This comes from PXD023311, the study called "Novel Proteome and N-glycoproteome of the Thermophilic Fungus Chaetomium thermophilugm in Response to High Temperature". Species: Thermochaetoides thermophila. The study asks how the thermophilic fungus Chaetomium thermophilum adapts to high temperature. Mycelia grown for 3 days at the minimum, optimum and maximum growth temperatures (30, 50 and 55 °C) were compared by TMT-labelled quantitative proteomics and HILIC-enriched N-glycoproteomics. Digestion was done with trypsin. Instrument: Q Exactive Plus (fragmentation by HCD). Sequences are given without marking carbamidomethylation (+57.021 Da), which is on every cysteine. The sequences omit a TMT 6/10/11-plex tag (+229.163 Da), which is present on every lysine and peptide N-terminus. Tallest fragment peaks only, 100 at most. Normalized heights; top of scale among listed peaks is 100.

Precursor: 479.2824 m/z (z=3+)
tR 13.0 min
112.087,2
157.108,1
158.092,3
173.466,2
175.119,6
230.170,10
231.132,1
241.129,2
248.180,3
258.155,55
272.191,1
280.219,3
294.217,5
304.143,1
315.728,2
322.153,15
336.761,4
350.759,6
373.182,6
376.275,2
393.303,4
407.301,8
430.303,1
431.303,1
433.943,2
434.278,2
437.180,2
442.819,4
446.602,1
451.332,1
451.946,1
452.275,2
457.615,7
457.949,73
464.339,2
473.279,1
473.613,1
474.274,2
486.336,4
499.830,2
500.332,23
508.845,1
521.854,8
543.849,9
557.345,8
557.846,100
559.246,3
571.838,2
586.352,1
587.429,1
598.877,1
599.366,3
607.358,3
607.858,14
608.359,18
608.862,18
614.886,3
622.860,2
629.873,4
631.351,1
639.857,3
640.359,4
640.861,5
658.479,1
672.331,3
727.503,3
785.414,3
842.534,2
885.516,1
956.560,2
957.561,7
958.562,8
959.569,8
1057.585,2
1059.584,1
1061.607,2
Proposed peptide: KLLADDM(+15.99)R (confidence 99%)
PTMs: oxidation on M7 | Precursor error: -1.2 ppm | Share of listed intensity explained: 62% | Organism: Chaetomium thermophilum | Residues the ladder does not order: none
Peak annotations:
imm R-NH3: 112.087
y1-H2O: 157.108
y1-NH3: 158.092
y1: 175.119
intact tag: 230.170
y2-CH4SO: 258.155
b1++: 294.217
y2-H2O: 304.143
y2: 322.153
b2++: 350.759
y3-CH4SO: 373.182
b3++: 407.301
y3: 437.180
b4++: 442.819
precursor-CH4SO+++: 457.949
precursor-H2O+++: 473.279
precursor-H2O+++ isotope: 473.613
b5++: 500.332
b6++: 557.846
y5-CH4SO: 559.246
b1: 587.429
y6-CH4SO: 672.331
y7-CH4SO: 785.414